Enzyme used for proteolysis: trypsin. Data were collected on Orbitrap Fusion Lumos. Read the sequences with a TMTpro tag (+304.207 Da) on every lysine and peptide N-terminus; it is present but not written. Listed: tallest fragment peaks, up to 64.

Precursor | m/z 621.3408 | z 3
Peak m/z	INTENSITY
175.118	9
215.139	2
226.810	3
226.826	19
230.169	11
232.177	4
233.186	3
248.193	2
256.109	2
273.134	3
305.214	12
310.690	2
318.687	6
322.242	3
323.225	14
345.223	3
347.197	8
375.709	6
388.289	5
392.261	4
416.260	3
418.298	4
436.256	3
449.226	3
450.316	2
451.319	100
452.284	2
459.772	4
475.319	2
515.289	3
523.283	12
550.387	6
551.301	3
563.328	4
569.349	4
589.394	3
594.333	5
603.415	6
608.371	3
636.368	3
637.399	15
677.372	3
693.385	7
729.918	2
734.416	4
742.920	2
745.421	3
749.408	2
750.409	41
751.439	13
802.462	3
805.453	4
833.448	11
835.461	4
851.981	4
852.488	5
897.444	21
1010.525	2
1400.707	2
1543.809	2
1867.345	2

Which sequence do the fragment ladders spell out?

With a charge of 3+, the precursor at m/z 621.3408 amounts to 1861.001 Da as a neutral molecule.

Reading from the C-terminal end, the y series starts at water plus a proton (19.018):
y1 451.319: +432.301 = K(+304.21)
y2 637.399: +186.080 = W
y3 751.439: +114.040 = N
y4 852.488: +101.049 = T
Mass difference, last y ion to MH+: 1009.52 = a gap, not read here

b series read N-terminus first; origin at a proton (1.007):
b(n) 523.283: +522.276 = a gap, perhaps A + M(+15.99), or M + S, after taking off the terminal +304.21
b(n) 636.368: +113.085 = L/I
b(n) 693.385: +57.017 = G
b(n) 750.409: +57.024 = G
b(n) 897.444: +147.035 = M(+15.99)
b(n) 1010.525: +113.081 = L/I

Together the steps give {522.276}LGGM[+15.9949]LTNWK, with each open stretch written as its mass. L = Leu or Ile.

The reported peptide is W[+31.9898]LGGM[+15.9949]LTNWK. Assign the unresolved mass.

- [+304.2071]-W[+31.9898]: calculated 522.276, observed 522.276
Its calculated mass is 1861.005 Da, and the precursor gives 1861.001.

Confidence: fairly confident, 90%
Matched peaks: 215.14 is LT internal, 305.21 is cleaved tag, 310.69 is y2-NH3++, 451.32 is y1, 523.28 is b1, 608.37 is a2, 636.37 is b2, 637.40 is y2, 693.39 is b3, 734.42 is y3-NH3, 750.41 is b4, 751.44 is y3, 833.45 is b5-CH4SO, 835.46 is y4-NH3, 852.49 is y4, 897.44 is b5, 1010.53 is b6